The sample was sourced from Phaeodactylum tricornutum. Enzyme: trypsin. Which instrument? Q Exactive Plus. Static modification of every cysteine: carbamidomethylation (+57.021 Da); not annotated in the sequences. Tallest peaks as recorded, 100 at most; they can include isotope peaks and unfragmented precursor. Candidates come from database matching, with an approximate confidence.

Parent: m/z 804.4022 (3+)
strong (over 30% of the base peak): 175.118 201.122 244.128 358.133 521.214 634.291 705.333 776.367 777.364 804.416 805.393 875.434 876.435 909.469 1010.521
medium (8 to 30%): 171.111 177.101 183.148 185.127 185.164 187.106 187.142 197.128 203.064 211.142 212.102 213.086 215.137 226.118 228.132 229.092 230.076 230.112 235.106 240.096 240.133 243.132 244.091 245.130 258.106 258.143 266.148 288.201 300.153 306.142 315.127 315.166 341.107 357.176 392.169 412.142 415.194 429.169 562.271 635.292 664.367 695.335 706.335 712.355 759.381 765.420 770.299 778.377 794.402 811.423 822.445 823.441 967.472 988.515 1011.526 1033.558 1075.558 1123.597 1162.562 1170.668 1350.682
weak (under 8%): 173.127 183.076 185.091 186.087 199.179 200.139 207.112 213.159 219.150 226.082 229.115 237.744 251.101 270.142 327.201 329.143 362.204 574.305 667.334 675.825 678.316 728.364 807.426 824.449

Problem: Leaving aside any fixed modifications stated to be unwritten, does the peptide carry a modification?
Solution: No reportable modification.

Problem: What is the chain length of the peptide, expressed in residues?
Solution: It contains 23 residues.

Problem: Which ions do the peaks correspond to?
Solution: 175.118 y1+, 229.092 b2+, 315.127 internal-NEA, 341.107 b3-NH3+, 358.133 b3+, 392.169 y3+, 412.142 b4-NH3+, 429.169 b4+, 521.214 y4+, 634.291 y5+, 635.292 y5+ 13C, 675.825 y13++, 695.335 b7-NH3+, 705.333 y6+, 706.335 y6+ 13C, 712.355 b7+, 728.364 y21+++, 776.367 y7+, 777.364 y7+ 13C, 794.402 b8-NH3+, 811.423 b8+, 875.434 y8+, 876.435 y8+ 13C, 988.515 y9+, 1075.558 y10+, 1162.562 y11+, 1350.682 y13+

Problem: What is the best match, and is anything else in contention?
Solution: NNEALGLVYSSTSSIVAALECGR (confidence 0.99)